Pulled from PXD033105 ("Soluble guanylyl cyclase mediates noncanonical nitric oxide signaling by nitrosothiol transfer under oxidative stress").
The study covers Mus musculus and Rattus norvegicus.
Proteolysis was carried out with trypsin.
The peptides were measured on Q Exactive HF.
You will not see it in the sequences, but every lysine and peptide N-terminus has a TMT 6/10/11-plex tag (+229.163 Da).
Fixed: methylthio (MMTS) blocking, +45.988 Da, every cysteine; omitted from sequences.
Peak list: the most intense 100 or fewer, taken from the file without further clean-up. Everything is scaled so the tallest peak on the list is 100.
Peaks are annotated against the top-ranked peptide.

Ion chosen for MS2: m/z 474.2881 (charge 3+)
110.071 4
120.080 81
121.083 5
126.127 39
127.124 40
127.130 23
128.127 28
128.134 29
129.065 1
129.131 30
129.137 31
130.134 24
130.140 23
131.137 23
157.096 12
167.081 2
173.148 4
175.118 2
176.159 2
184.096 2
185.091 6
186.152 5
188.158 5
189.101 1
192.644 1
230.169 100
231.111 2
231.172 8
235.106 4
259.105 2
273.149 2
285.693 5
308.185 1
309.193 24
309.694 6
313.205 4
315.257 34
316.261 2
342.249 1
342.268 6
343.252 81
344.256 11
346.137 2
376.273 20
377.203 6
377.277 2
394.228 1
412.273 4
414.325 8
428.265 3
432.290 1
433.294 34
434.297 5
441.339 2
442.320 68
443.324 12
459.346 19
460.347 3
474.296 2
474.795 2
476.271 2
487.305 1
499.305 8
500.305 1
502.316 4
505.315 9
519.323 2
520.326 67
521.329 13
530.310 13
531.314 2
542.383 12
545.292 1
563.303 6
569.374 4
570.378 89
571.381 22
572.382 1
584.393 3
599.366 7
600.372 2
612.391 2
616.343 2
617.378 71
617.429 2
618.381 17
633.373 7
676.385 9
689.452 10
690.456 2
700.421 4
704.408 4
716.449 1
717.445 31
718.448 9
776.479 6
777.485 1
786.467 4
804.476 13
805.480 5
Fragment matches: 376.27: y1 +K, 433.29: y2 +G, 520.33: y3 +S, 617.38: y4 +P, 309.19: y4²⁺, 704.41: y5 +S, 343.25: b1 +I, 442.32: b2 +V, 570.38: b3 +Q, 717.45: b4 +F, 804.48: b5 +S, 502.32: y3-H2O, 599.37: y4-H2O, 700.42: b4-NH3, 786.47: b5-H2O, 315.26: a1, 414.33: a2, 542.38: a3, 689.45: a4, 776.48: a5, 157.10: SP-CO internal, 167.08: SP-H2O internal, 185.09: SP internal, 235.11: FS internal, 120.08: imm. F, 230.17: tag ion, 126.13: tag reporter, 127.12: tag reporter, 127.13: tag reporter, 128.13: tag reporter, 128.13: tag reporter, 129.13: tag reporter, 129.14: tag reporter, 130.13: tag reporter, 130.14: tag reporter, 131.14: tag reporter, 121.08: imm. F+i, 231.17: tag ion+i, 309.69: y4²⁺+i, 316.26: a1+i, 344.26: b1+i, 377.28: y1+i, 434.30: y2+i, 443.32: b2+i, 521.33: y3+i, 571.38: b3+i, 572.38: b3+2i, 600.37: y4-H2O+i, 618.38: y4+i, 690.46: a4+i, 718.45: b4+i, 777.49: a5+i, 805.48: b5+i
Call: IVQFSPSGK [firm]
Mods: only the fixed ones; Chemical formula: C60[13C]8H111N13[15N]2O17; Theoretical neutral mass: 1419.8491 Da; Share of listed intensity explained: 88%; Measured neutral mass: 1419.842 Da